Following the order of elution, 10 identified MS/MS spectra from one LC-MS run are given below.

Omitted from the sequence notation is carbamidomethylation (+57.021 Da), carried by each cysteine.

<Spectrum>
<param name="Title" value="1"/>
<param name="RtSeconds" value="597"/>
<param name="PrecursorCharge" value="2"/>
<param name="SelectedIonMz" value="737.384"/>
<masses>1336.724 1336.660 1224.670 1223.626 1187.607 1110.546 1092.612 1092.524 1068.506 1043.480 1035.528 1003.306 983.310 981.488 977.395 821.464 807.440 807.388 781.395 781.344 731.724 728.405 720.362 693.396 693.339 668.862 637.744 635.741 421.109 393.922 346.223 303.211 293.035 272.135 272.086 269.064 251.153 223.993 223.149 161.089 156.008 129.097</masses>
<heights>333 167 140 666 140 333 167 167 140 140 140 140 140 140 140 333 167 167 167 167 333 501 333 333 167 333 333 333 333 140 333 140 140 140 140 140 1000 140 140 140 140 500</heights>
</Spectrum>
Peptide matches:
1. HLLECQPLAGHAK | 99%
Observed mass: 1472.753 Da
Peak identities: {"693.396": "y7", "821.464": "y8", "981.488": "y9", "1110.546": "y10", "1223.626": "y11", "1336.724": "y12", "668.862": "y12^2+", "251.153": "b2", "1092.524": "y10-18", "346.223": "b3-18"}

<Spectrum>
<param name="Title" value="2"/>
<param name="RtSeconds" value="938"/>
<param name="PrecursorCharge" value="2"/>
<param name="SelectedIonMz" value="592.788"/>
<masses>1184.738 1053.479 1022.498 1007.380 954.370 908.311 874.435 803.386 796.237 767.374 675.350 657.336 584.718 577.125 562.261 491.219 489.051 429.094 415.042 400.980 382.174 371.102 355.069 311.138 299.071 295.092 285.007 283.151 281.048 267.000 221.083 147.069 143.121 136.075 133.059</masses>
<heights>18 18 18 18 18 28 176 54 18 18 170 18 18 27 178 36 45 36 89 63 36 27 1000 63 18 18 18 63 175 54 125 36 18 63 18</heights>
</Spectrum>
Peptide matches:
1. YFAQLADNSR | 99%
Observed mass: 1183.561 Da
Peak identities: {"491.219": "y4", "562.261": "y5", "675.350": "y6", "803.386": "y7", "874.435": "y8", "311.138": "b2", "382.174": "b3", "657.336": "y6-18", "136.075": "imm Y"}

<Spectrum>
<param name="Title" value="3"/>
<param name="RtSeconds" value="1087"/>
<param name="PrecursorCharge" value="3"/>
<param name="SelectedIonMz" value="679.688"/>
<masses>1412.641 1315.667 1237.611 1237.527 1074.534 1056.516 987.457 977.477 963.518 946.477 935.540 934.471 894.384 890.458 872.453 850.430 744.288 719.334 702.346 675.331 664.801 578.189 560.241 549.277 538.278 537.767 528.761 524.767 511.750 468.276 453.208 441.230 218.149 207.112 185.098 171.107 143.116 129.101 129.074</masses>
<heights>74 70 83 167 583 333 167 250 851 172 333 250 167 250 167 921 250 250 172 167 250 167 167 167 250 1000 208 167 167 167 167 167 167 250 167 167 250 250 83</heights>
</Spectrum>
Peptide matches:
1. AVVVSHEAGLPSESDVELAK | 90%
Observed mass: 2036.042 Da
Peak identities: {"218.149": "y2", "890.458": "y8", "977.477": "y9", "1074.534": "y10", "537.767": "y10^2+", "1315.667": "y13", "850.430": "b9", "963.518": "b10", "129.101": "y1-18", "872.453": "y8-18", "1056.516": "y10-18", "528.761": "y10-18^2+", "143.116": "a2", "453.208": "int. VSHE"}

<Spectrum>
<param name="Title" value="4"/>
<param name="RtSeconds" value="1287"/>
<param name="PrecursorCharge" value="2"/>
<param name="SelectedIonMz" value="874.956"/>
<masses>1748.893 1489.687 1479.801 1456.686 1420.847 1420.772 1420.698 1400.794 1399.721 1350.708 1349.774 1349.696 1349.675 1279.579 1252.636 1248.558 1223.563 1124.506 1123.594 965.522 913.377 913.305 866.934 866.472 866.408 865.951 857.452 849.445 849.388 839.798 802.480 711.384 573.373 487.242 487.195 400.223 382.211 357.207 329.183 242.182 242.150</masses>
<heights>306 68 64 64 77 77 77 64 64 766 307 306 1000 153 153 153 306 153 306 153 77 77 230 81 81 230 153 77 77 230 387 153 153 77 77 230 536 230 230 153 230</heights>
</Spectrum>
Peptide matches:
1. LQSAPEGTYTGALDVVK | 90%
Observed mass: 1747.897 Da
Peak identities: {"802.480": "y8", "965.522": "y9", "1123.594": "y11", "1252.636": "y12", "1349.696": "y13", "242.150": "b2", "329.183": "b3", "400.223": "b4", "382.211": "b4-18", "865.951": "prec-18^2+"}

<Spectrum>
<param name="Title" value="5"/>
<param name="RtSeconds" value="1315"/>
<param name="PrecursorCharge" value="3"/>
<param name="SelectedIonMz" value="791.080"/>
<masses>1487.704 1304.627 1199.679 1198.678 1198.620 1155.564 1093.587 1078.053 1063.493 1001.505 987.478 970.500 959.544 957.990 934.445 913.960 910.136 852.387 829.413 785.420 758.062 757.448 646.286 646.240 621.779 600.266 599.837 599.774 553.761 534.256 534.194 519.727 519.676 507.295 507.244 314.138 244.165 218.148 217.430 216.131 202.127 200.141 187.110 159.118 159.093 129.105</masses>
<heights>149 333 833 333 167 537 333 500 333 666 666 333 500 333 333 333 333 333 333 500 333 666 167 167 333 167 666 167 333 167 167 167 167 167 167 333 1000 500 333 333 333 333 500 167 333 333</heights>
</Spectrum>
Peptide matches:
1. VSAISSHFASWPESKPIITDAK | 90%
Observed mass: 2370.218 Da
Peak identities: {"218.148": "y2", "757.448": "y7", "1198.678": "y11", "599.837": "y11^2+", "913.960": "y16^2+", "187.110": "b2", "829.413": "b8", "987.478": "b10", "1155.564": "b11-18", "785.420": "prec-17^3+", "159.093": "imm W"}

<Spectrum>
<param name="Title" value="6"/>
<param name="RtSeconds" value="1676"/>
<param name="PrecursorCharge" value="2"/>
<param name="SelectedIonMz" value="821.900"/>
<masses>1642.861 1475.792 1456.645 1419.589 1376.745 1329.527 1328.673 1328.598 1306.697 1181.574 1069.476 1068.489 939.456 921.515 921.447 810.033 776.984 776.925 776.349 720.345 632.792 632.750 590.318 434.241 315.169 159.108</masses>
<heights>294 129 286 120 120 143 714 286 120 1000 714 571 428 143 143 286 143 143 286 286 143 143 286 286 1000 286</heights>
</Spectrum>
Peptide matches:
1. SVQFIEDSFDTINK | 90%
Observed mass: 1641.785 Da
Peak identities: {"590.318": "y5", "939.456": "y8", "1068.489": "y9", "1181.574": "y10", "315.169": "b3", "921.447": "y8-18", "720.345": "y12-17^2+"}

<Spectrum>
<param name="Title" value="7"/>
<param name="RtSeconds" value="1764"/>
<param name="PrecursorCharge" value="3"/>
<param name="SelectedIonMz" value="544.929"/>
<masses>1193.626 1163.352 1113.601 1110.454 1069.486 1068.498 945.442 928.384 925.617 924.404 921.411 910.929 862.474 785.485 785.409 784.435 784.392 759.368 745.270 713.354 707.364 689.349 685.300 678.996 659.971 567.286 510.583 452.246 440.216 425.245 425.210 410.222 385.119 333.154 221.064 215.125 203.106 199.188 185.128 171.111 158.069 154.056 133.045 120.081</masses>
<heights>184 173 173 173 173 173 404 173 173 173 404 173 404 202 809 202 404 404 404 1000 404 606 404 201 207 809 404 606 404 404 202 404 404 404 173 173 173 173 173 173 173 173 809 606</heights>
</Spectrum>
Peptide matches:
1. VPDLTYCAFNAFSK | 90%
Observed mass: 1631.765 Da
Peak identities: {"452.246": "y4", "713.354": "y6", "784.392": "y7", "689.349": "b6", "333.154": "int. AFN", "120.081": "imm F"}

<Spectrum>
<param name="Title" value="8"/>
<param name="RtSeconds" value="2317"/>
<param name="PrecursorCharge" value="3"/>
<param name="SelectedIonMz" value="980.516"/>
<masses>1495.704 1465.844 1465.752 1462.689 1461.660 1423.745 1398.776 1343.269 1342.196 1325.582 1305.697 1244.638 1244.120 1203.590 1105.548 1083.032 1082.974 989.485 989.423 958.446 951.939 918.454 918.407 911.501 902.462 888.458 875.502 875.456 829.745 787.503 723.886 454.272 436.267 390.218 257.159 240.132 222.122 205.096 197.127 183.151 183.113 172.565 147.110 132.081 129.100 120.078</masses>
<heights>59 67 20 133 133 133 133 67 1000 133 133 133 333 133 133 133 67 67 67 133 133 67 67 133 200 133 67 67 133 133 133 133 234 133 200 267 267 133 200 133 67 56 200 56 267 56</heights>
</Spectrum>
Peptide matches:
1. KQPVPLLGTLESSKEEVDAFYAFWGK | 90%
Observed mass: 2938.526 Da
Peak identities: {"390.218": "y3", "918.454": "y7", "989.485": "y8", "1203.590": "y10", "1461.660": "y12", "1244.120": "y22^2+", "1342.196": "y24^2+", "257.159": "b2", "240.132": "b2-17", "120.078": "b2-18^2+"}

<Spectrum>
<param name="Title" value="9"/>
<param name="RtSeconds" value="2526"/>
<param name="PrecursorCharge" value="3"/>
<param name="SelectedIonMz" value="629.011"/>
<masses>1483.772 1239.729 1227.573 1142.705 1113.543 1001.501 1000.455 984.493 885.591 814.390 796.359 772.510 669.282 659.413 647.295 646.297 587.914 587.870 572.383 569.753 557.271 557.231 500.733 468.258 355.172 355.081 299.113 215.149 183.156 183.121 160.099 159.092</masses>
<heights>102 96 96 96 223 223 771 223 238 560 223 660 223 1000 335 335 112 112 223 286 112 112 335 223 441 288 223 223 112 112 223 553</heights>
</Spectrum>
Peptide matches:
1. QGESPFPAWLLSGALLAK | 90%
Observed mass: 1884.011 Da
Peak identities: {"572.383": "y6", "659.413": "y7", "772.510": "y8", "885.591": "y9", "1142.705": "y11", "1239.729": "y12", "646.297": "b6", "814.390": "b8", "1000.455": "b9", "1113.543": "b10", "796.359": "b8-18", "159.092": "imm W"}

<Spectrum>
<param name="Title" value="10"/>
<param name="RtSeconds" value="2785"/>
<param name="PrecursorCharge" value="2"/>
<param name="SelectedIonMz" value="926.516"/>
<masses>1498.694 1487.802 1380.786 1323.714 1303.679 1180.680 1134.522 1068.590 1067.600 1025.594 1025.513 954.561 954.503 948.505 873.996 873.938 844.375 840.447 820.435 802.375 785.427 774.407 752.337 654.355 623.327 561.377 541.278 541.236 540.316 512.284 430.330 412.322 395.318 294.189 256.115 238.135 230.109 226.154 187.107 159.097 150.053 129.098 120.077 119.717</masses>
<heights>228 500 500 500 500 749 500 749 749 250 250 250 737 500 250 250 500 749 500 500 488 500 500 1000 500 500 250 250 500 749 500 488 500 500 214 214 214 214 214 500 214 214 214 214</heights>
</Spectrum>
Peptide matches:
1. ATGELSLLLNSLQFAFK | 90%
Observed mass: 1851.017 Da
Peak identities: {"512.284": "y4", "840.447": "y7", "954.503": "y8", "1067.600": "y9", "1180.680": "y10", "1380.786": "y12", "785.427": "b8", "1487.802": "b14", "623.327": "y5-17", "654.355": "b7-18", "1323.714": "b13-17"}

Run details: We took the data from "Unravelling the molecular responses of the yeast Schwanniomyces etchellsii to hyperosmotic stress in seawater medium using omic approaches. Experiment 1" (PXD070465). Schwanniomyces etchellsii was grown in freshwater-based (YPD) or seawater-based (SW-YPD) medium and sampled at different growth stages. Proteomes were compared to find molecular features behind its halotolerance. Cells lysed, protein cleaned on 1D SDS-PAGE gel, trypsin digestion; nanoLC C18, 45 min gradient, TripleTOF 6600plus in SWATH mode, spectral library from gel slices. Conditions of this sample: organism: Schwanniomyces etchellsii; strain: CECT 11406; material: yeast cells. Protein digestion was performed with trypsin. Spectra from TripleTOF 6600+.